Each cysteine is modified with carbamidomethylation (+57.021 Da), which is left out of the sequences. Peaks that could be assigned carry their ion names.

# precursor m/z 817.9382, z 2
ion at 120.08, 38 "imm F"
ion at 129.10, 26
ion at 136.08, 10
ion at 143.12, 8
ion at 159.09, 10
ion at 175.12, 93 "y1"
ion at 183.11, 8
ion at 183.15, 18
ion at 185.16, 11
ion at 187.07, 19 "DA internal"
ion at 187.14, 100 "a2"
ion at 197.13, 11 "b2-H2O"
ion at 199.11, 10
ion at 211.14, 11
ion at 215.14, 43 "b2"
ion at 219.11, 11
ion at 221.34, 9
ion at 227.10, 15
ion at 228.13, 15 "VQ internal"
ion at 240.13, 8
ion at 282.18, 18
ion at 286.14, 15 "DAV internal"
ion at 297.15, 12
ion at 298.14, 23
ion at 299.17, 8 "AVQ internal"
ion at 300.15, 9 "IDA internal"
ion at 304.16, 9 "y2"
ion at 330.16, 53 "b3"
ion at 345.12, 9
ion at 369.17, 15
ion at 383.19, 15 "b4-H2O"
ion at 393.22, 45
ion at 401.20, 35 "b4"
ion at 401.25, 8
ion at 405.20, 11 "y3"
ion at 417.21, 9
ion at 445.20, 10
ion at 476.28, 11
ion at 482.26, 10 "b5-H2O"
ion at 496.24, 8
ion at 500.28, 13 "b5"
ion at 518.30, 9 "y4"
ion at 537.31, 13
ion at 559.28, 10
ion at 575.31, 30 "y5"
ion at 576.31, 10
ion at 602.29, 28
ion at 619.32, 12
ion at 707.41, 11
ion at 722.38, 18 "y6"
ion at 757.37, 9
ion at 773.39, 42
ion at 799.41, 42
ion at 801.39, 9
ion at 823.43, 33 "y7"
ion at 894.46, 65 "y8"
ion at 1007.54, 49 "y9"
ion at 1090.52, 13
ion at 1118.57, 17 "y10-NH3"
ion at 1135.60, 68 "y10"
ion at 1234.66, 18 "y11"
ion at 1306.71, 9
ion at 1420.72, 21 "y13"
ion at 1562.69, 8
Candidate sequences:
#1 TIDAVQLATFGLTER (99%)
Elemental formula: C72H119N19O24
Calculated monoisotopic mass: 1633.8675 Da
Error: -3.5 ppm
Intensity explained: 60%
Protein: Putative peptidase (tldD, A0A0K2GAC9)
Protein positions: 19-33
Measured neutral mass: 1633.862 Da
Residues whose order the peaks leave open: T1-I2

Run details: The origin of the sample is Nitrospira moscoviensis. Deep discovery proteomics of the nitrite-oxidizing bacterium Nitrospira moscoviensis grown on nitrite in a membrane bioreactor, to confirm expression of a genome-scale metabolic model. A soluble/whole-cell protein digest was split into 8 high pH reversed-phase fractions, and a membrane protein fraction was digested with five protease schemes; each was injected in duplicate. Recorded for this sample: run type: fraction series; strain: M-1; genome: NZ_CP011801.1; material: cells; medium: NOB mineral salts medium with nitrite; setting: membrane bioreactor, steady state; extract: soluble protein fraction, high pH reversed-phase fractionated; fraction: high pH fraction 6. The digestion used trypsin. Measured on Q Exactive.